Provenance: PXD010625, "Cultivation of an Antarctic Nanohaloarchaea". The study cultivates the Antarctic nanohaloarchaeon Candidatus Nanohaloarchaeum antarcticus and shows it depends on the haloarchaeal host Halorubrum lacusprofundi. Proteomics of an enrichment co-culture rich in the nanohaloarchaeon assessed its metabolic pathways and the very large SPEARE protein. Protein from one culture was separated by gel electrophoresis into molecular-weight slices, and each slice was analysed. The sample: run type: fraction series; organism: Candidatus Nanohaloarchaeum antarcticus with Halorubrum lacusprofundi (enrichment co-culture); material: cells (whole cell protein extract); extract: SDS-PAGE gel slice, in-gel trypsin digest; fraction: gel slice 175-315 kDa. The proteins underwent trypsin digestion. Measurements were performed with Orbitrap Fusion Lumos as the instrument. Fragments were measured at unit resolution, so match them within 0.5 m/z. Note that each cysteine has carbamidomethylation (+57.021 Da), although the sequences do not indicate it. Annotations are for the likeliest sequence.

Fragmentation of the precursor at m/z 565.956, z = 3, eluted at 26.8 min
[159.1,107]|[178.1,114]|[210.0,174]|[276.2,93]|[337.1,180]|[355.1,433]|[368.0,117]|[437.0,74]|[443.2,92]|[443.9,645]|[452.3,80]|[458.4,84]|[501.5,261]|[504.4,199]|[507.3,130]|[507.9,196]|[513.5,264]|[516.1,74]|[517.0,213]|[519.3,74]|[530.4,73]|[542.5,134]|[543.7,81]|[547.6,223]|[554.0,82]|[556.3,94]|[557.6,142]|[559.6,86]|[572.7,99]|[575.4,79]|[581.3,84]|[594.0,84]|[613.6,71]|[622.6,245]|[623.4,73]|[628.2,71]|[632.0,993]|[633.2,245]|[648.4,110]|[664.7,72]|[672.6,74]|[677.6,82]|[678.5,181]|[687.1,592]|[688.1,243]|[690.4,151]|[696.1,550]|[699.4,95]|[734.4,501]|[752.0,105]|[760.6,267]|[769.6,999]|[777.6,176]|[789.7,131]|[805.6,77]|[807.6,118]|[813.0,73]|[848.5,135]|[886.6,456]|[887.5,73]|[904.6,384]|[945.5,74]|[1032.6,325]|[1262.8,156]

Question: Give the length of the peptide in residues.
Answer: The peptide has 15 residues.

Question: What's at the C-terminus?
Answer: Arginine [R].

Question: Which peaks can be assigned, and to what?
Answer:
* 159.1 = b2
* 368.0 = y6++
* 443.9 = y8-H2O++
* 504.4 = y4
* 513.5 = y13+++
* 517.0 = y9++
* 581.3 = y10++
* 632.0 = y11++
* 687.1 = y12-H2O++
* 696.1 = y12++
* 734.4 = y6
* 760.6 = y13-H2O++
* 769.6 = y13++
* 904.6 = y8
* 945.5 = b9-NH3
* 1032.6 = y9
* 1262.8 = y11

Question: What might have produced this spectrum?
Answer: SAFQTEKGLTEETVR
Match confidence: 99%
Competing matches: none in contention

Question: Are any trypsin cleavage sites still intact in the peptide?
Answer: 1 found, after K7.

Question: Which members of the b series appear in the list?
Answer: b2.

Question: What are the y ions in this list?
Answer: y4, y6, y8, y9, y10, y11, y12 and y13.

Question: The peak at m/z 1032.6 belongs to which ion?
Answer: The identity of the m/z 1032.6 peak is y9: the last 9 residues (KGLTEETVR), charge 1+.